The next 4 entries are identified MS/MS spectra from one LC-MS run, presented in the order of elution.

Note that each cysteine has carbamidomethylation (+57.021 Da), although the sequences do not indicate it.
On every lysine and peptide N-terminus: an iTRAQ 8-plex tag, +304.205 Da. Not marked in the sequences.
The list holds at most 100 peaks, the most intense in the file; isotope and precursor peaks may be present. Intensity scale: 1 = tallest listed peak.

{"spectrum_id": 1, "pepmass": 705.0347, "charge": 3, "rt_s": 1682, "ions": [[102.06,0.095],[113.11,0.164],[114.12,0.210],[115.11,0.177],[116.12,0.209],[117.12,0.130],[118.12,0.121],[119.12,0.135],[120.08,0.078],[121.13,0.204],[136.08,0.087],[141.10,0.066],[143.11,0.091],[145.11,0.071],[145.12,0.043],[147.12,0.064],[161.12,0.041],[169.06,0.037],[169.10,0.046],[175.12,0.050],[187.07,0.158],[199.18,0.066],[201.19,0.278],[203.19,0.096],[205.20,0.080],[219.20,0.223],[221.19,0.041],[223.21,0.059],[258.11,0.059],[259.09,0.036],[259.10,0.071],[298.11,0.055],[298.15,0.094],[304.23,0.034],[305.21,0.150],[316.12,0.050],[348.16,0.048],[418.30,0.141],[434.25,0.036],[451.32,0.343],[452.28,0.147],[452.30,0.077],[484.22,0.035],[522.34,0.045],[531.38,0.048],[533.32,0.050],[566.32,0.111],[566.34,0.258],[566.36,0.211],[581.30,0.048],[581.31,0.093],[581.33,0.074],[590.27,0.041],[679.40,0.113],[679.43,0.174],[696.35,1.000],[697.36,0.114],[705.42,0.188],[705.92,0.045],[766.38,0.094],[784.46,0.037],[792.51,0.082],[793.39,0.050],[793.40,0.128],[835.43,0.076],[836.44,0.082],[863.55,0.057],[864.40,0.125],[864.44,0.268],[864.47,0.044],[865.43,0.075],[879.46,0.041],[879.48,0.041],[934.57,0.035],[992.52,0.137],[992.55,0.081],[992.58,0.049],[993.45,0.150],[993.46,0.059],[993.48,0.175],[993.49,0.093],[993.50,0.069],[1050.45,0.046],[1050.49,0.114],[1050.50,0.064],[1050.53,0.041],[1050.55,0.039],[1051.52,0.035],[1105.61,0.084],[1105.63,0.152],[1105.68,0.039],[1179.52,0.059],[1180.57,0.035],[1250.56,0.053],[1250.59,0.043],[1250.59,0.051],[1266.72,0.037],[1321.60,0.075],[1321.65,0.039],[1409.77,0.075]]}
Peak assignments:
  451.32 y1 +K
  566.34 y2 +D
  679.43 y3 +I
  792.51 y4 +L
  863.55 y5 +A
  452.28 b1 +F
  581.33 b2 +E
  696.35 b3 +D
  793.40 b4 +P
  864.44 b5 +A
  993.48 b6 +E
  1050.50 b7 +G
  1250.59 b9 +EA
  1321.60 b10 +A
  836.44 a5
  258.11 internal-AEG
  316.12 internal-EGE
  305.21 intact tag
  113.11 reporter ion
  114.12 reporter ion
  115.11 reporter ion
  116.12 reporter ion
  117.12 reporter ion
  118.12 reporter ion
  119.12 reporter ion
Possible identities:
* FEDPAEGEAALIDK	99%

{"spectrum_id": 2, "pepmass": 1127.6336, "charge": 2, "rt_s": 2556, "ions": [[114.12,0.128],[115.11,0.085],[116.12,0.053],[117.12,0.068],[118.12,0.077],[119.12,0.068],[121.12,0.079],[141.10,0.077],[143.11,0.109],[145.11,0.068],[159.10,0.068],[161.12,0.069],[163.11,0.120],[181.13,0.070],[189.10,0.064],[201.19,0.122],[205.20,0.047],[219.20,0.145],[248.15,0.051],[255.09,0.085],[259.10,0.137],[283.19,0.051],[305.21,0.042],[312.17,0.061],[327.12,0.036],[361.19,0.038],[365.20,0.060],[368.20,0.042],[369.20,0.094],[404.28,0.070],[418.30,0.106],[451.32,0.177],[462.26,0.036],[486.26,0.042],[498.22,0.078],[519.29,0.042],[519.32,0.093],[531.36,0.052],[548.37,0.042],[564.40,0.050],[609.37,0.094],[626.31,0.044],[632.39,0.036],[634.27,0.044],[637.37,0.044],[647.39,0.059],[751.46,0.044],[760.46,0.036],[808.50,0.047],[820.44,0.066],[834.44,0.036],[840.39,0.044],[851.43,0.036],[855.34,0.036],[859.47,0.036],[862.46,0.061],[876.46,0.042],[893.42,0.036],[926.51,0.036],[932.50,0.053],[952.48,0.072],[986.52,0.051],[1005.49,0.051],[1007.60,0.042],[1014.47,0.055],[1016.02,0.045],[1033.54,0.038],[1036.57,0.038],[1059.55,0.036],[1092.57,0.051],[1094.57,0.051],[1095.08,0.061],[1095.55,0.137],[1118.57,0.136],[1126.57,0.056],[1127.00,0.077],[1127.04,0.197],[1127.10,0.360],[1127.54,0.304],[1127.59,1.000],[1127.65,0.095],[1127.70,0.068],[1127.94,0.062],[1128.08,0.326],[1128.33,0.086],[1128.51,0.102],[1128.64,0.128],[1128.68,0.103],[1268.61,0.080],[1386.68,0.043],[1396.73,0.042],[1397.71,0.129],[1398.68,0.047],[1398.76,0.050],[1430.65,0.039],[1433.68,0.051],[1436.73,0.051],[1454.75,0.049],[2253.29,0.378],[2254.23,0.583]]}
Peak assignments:
  451.32 y1 +K
  609.37 y3 +GT
  1007.60 y7
  404.28 b1 +V
  519.32 b2 +D
  632.39 b3 +L
  876.46 b5 +ED
  1005.49 b6 +E
  1118.57 b7 +L
  1433.68 b10 +EGE
  859.47 y13-18(2+)
  2254.23 precursor
  305.21 intact tag
  114.12 reporter ion
  115.11 reporter ion
  116.12 reporter ion
  117.12 reporter ion
  118.12 reporter ion
  119.12 reporter ion
Possible identities:
* VDLEDELEGELVGTK	90%

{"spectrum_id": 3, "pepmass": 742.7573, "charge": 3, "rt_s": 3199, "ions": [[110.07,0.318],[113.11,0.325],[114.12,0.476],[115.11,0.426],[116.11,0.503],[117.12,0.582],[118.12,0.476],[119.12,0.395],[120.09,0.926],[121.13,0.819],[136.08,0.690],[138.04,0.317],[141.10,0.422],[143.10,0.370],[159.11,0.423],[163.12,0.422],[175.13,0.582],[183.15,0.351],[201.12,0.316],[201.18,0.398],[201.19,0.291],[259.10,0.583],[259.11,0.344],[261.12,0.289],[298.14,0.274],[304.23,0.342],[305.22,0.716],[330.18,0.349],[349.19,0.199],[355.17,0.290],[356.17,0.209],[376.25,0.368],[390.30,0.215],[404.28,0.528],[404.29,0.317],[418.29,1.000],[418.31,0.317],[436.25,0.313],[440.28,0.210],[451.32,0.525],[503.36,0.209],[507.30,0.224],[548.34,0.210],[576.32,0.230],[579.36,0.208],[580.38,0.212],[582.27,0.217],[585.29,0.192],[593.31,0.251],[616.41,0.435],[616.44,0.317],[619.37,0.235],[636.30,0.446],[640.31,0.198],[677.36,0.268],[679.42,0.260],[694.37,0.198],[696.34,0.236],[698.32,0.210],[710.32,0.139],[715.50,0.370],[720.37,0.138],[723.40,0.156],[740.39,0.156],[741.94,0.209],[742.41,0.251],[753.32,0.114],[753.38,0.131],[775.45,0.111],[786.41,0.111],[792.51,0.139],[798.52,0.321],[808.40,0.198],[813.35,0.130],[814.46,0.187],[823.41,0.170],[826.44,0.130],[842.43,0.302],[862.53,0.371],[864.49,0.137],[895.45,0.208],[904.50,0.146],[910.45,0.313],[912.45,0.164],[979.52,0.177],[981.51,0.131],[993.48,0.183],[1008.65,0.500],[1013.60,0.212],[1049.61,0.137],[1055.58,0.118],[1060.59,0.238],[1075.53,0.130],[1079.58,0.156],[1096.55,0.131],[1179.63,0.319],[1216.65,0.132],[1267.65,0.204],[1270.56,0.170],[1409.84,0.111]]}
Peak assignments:
  451.32 y1 +K
  679.42 y3 +VE
  792.51 y4 +L
  1049.61 y7 +ADA
  404.28 b1 +V
  616.44 b3 +VL
  715.50 b4 +V
  862.53 b5 +M[Oxidation]
  1060.59 b7-18
  113.11 reporter ion
  114.12 reporter ion
  115.11 reporter ion
  116.11 reporter ion
  117.12 reporter ion
  118.12 reporter ion
  119.12 reporter ion
Possible identities:
* VVLVM[Oxidation]ESVADALVEK	90%

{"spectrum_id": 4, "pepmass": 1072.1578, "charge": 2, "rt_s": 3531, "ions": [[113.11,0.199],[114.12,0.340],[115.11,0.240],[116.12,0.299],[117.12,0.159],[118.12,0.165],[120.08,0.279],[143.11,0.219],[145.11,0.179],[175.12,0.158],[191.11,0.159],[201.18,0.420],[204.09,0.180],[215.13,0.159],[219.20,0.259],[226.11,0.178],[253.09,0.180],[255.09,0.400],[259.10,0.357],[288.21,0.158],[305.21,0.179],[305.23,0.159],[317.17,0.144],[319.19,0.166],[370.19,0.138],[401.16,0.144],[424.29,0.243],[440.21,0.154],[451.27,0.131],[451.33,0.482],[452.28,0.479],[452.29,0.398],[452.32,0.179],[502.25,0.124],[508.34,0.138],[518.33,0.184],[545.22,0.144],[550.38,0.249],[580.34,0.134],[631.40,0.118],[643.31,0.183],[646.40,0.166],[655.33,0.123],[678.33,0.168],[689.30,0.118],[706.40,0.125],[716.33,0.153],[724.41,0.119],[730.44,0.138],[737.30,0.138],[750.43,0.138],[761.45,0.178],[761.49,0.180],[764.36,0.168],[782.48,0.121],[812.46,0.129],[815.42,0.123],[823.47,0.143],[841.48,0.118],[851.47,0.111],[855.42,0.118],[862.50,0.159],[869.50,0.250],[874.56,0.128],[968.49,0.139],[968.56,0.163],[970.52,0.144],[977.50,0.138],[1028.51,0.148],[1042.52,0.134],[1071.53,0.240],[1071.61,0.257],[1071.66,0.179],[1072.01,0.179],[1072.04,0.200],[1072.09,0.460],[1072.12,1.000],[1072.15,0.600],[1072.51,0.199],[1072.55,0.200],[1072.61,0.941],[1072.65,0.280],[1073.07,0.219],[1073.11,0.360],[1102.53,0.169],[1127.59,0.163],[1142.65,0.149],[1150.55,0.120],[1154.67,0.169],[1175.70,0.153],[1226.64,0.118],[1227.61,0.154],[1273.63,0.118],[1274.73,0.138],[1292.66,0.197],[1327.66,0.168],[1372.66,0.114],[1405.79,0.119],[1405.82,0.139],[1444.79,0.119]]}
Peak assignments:
  550.38 y2 +VK
  782.48 y4 +TM
  869.50 y5 +S
  968.56 y6 +V
  1154.67 y8 +SV
  452.28 b1 +F
  761.49 b4 +PLV
  874.56 b5 +L
  1175.70 b8 +DSV
  424.29 a1
  1072.12 precursor(2+)
  305.21 intact tag
  113.11 reporter ion
  114.12 reporter ion
  115.11 reporter ion
  116.12 reporter ion
  117.12 reporter ion
  118.12 reporter ion
Possible identities:
* FPLVLDSVVSTMVK	90%

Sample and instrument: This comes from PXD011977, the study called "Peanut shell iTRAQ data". Sample source (organism): Arachis hypogaea. Conditions of this sample: run type: fraction series; material: shell; extract: high-pH reversed-phase peptide fraction; itraq channels: mixed treatment conditions. Protein cleavage by trypsin. Data were collected on TripleTOF 5600.